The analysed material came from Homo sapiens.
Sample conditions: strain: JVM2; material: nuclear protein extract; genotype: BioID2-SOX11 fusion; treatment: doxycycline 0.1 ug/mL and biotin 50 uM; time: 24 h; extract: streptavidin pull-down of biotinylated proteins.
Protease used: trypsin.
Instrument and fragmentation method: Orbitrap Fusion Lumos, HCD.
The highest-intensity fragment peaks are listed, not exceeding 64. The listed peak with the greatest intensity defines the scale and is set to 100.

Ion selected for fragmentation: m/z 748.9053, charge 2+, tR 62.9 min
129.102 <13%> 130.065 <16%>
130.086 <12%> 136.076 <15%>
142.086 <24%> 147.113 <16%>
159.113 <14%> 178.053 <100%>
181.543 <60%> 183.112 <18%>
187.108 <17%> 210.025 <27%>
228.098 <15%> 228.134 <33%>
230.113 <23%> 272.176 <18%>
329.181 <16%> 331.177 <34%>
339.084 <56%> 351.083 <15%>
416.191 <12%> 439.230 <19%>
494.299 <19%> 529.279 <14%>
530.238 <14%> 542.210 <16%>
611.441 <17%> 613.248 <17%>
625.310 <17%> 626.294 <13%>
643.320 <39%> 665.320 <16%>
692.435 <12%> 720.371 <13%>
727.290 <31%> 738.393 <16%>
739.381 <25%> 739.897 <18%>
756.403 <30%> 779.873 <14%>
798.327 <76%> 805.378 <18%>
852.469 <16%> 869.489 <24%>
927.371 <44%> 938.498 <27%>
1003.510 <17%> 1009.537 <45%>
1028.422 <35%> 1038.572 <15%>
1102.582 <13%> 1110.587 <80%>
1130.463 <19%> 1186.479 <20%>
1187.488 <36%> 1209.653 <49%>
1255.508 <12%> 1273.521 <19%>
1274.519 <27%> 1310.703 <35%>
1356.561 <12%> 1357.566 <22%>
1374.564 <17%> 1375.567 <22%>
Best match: K(cm)TVTAMDVVYALK
Confidence: favoured
Peak identities: 129.102 [y1-H2O]; 130.086 [y1-NH3]; 136.076 [imm. Y]; 147.113 [y1]; 159.113 [a1]; 494.299 [y4]; 692.435 [y6]; 739.897 [precursor-H2O 2+]; 805.378 [b7]; 938.498 [y8]; 1003.510 [b9]; 1009.537 [y9]; 1110.587 [y10]; 1209.653 [y11]; 1310.703 [y12]